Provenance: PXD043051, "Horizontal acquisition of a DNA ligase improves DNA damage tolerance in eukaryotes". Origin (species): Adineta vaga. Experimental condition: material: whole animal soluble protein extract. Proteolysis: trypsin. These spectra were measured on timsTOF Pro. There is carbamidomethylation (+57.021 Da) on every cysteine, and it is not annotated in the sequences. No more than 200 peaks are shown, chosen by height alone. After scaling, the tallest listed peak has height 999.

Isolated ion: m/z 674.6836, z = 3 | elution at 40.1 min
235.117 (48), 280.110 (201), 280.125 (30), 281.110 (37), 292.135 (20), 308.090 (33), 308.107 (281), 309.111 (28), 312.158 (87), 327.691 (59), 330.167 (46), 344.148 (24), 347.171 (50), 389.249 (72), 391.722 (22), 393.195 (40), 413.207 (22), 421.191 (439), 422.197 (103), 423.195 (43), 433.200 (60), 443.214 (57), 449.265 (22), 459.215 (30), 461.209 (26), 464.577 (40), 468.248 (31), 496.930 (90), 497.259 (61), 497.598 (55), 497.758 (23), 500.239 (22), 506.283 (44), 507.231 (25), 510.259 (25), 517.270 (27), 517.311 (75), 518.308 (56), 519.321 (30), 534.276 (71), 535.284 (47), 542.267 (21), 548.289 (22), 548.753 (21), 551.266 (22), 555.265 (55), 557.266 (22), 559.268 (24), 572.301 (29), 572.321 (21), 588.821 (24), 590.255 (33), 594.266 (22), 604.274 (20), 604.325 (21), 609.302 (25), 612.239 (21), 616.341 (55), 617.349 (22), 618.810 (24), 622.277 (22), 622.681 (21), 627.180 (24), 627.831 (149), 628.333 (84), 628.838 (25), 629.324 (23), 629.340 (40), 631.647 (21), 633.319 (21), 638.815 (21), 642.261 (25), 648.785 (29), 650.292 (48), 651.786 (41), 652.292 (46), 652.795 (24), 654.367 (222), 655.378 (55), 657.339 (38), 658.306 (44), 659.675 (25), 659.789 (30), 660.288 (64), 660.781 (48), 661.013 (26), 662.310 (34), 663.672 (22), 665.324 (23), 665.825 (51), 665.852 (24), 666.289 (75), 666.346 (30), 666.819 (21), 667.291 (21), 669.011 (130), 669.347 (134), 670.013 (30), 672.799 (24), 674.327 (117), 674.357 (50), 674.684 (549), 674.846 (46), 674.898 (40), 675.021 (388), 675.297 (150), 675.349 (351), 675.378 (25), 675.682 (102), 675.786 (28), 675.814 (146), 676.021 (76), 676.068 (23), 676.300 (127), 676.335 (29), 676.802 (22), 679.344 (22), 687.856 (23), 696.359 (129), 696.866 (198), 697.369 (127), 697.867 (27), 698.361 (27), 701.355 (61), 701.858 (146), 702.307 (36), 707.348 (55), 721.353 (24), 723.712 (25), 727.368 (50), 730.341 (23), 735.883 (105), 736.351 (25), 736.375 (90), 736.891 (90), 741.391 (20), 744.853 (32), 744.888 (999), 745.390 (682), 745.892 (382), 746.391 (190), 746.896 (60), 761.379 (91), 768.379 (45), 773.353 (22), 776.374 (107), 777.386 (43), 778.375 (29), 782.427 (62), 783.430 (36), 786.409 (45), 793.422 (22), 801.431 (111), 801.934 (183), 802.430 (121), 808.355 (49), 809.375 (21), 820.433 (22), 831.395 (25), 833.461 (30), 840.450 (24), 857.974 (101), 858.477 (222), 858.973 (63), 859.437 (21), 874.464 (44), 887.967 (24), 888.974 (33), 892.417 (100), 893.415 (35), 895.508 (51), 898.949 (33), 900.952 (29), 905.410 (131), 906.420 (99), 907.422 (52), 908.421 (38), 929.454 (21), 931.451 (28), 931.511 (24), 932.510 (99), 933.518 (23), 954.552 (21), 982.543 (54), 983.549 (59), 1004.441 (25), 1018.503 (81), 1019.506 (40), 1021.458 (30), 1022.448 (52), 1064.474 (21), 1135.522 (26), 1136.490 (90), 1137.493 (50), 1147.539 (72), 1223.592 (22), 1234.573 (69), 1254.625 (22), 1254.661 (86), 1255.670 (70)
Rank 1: CFLLPHGSQSLQHQITR (0.99)
Calculated mass: 2021.0265 Da | Matched intensity: 55% | Backbone bonds with an ion: 13 of 16 | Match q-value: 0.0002 | Order not shown by the fragments: S8-Q9, I15-R17
Peak identities:
235.117 → internal PH
280.110 → a2
308.107 → b2
309.111 → b2 iso1
327.691 → y5^2
389.249 → y3
391.722 → y6^2
393.195 → a3
413.207 → b7^2
421.191 → b3
422.197 → b3 iso1
506.283 → a4
507.231 → internal PHGSQ
517.311 → y4
534.276 → b4
535.284 → b4 iso1
555.265 → b10-H2O^2
594.266 → internal PHGSQS
627.831 → y11^2
628.333 → y11^2 iso1
628.838 → y11^2 iso2
654.367 → y5
669.011 → prec-NH3^3
669.347 → prec-NH3^3 iso1
674.684 → prec^3
675.021 → prec^3 iso1
675.349 → prec^3 iso2
675.682 → prec^3 iso3
676.335 → b12-NH3^2
687.856 → y12-NH3^2
696.359 → y12^2
696.866 → y12^2 iso1
697.369 → y12^2 iso2
697.867 → y12^2 iso3
735.883 → y13-H2O^2
736.375 → y13-NH3^2
744.853 → b13-NH3^2
744.888 → y13^2
745.390 → y13^2 iso1
745.892 → y13^2 iso2
746.391 → y13^2 iso3
768.379 → b6
782.427 → y6
783.430 → y6 iso1
801.431 → y14^2
801.934 → y14^2 iso1
802.430 → y14^2 iso2
857.974 → y15^2
895.508 → y7
931.511 → y16^2
982.543 → y8
983.549 → y8 iso1
1223.592 → b11-NH3
1254.661 → y11
1255.670 → y11 iso1
Another precursor seems to contribute: LSELECVNVER/2 at m/z 674.33, with b3 330.167, y4 517.270, y5 616.341, y6 776.374, b7 831.395, y7 905.410, y8 1018.503, y9 1147.539, y10 1234.573